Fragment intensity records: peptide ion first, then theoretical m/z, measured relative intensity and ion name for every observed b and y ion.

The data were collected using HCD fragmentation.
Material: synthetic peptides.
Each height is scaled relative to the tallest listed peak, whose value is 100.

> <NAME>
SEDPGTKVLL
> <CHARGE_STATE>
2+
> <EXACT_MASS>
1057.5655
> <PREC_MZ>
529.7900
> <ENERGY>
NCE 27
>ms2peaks
132.10,25% y(1)
217.08,55% b(2)
245.19,12% y(2)
332.11,57% b(3)
364.24,38% y(7)++
407.70,4% b(8)++
421.75,23% y(8)++
429.16,2% b(4)
464.24,7% b(9)++
472.35,4% y(4)
486.18,1% b(5)
486.27,1% y(9)++
573.40,3% y(5)
587.23,5% b(6)
630.42,11% y(6)
715.33,4% b(7)
727.47,100% y(7)
814.39,31% b(8)
842.50,39% y(8)
927.48,23% b(9)
END

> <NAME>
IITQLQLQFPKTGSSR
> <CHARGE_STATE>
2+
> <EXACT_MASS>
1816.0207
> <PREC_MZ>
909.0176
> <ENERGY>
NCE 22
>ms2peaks
175.12,14% y(1)
262.15,5% y(2)
328.22,4% b(3)
406.20,20% y(4)
456.28,28% b(4)
507.25,25% y(5)
569.37,24% b(5)
624.84,6% y(11)++
681.38,13% y(12)++
697.42,27% b(6)
732.40,100% y(7)
745.41,19% y(13)++
795.93,96% y(14)++
810.51,27% b(7)
852.48,10% y(15)++
879.47,79% y(8)
938.57,29% b(8)
1007.53,55% y(9)
1085.64,30% b(9)
1120.61,40% y(10)
1248.67,39% y(11)
1361.75,12% y(12)
1411.83,8% b(12)
1590.86,6% y(14)
END

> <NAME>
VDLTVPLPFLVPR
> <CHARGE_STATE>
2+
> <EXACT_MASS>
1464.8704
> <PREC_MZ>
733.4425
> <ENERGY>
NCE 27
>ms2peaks
175.12,1% y(1)
215.10,3% b(2)
272.17,3% y(2)
328.19,3% b(3)
364.73,3% y(6)++
371.24,1% y(3)
421.27,1% y(7)++
429.23,9% b(4)
469.79,1% y(8)++
484.32,1% y(4)
519.33,1% y(9)++
528.30,3% b(5)
631.39,1% y(5)
728.45,7% y(6)
841.53,1% y(7)
938.58,100% y(8)
1037.65,6% y(9)
1138.70,5% y(10)
1251.78,1% y(11)
1366.81,1% y(12)
END

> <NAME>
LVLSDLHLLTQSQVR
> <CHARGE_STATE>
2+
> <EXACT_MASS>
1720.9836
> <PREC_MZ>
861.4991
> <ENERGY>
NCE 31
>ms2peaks
175.12,18% y(1)
213.16,57% b(2)
274.19,6% y(2)
326.24,13% b(3)
402.25,5% y(3)
489.28,14% y(4)
528.30,28% b(5)
541.31,31% y(9)++
597.85,16% y(10)++
617.34,21% y(5)
641.39,9% b(6)
655.36,8% y(11)++
698.88,23% y(12)++
718.38,56% y(6)
755.42,40% y(13)++
778.45,34% b(7)
804.96,13% y(14)++
831.47,100% y(7)
891.53,32% b(8)
944.55,100% y(8)
1004.61,14% b(9)
1081.61,80% y(9)
1194.70,23% y(10)
1309.72,15% y(11)
1396.75,30% y(12)
1509.84,18% y(13)
END

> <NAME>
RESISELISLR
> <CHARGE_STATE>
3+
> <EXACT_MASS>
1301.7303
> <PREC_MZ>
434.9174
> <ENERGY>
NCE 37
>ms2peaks
175.12,90% y(1)
286.15,8% b(2)
288.20,25% y(2)
373.18,36% b(3)
375.24,100% y(3)
486.27,27% b(4)
488.32,81% y(4)
573.30,16% b(5)
601.40,33% y(5)
702.34,87% b(6)
730.45,7% y(6)
815.43,12% b(7)
END

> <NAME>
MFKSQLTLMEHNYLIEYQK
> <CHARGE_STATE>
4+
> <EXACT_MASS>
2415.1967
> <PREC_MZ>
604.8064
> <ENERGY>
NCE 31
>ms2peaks
147.11,95% y(1)
275.17,42% y(2)
279.12,21% b(2)
418.72,18% b(7)++
438.23,59% y(3)
567.28,98% y(4)
604.31,53% y(9)++
622.30,37% b(5)
668.83,15% y(10)++
680.36,100% y(5)
713.37,48% y(17)+++
734.35,73% y(11)++
735.39,40% b(6)
762.39,44% y(18)+++
790.89,76% y(12)++
812.39,17% b(13)++
841.42,70% y(13)++
925.47,16% b(15)++
956.51,46% y(7)
1005.50,34% y(16)++
1070.55,37% y(8)
1207.61,18% y(9)
END

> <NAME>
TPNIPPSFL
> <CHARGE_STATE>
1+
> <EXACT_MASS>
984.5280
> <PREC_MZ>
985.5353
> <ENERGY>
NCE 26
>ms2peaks
313.15,3% b(3)
426.23,9% b(4)
523.29,3% b(5)
560.31,100% y(5)
673.39,5% y(6)
707.37,3% b(7)
787.43,2% y(7)
854.44,7% b(8)
END

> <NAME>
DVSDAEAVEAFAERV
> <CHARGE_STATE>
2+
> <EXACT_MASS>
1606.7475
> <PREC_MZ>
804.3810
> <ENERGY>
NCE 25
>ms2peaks
118.09,1% y(1)
215.10,33% b(2)
274.19,14% y(2)
302.13,11% b(3)
403.23,14% y(3)
417.16,17% b(4)
474.27,41% y(4)
488.20,28% b(5)
596.30,1% y(11)++
617.24,29% b(6)
621.34,40% y(5)
688.28,42% b(7)
692.37,46% y(6)
697.33,5% y(13)++
745.84,5% b(14)++
787.35,25% b(8)
821.42,100% y(7)
916.39,9% b(9)
920.48,64% y(8)
987.43,11% b(10)
991.52,74% y(9)
1120.56,47% y(10)
1134.49,4% b(11)
1191.60,16% y(11)
1205.53,1% b(12)
1306.63,11% y(12)
1393.66,18% y(13)
END

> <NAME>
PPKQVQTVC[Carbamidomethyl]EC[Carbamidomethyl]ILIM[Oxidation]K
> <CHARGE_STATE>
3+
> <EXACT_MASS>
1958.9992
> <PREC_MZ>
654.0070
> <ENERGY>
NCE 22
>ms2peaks
147.11,14% y(1)
294.15,34% y(2)
339.70,2% b(6)++
390.22,10% b(7)++
397.22,10% y(6)++
407.23,40% y(3)
439.76,89% b(8)++
461.74,9% y(7)++
519.77,22% b(9)++
520.32,31% y(4)
541.76,57% y(8)++
550.33,4% b(5)
584.29,28% b(10)++
591.29,14% y(9)++
641.81,7% y(10)++
664.31,24% b(11)++
678.39,13% b(6)
720.85,37% b(12)++
777.39,38% b(13)++
779.44,11% b(7)
793.43,29% y(6)
833.94,20% b(14)++
878.51,36% b(8)
907.45,13% b(15)++
922.47,32% y(7)
931.98,8% y(15)++
1038.54,8% b(9)
1082.50,100% y(8)
1167.58,3% b(10)
1181.57,8% y(9)
1282.62,4% y(10)
END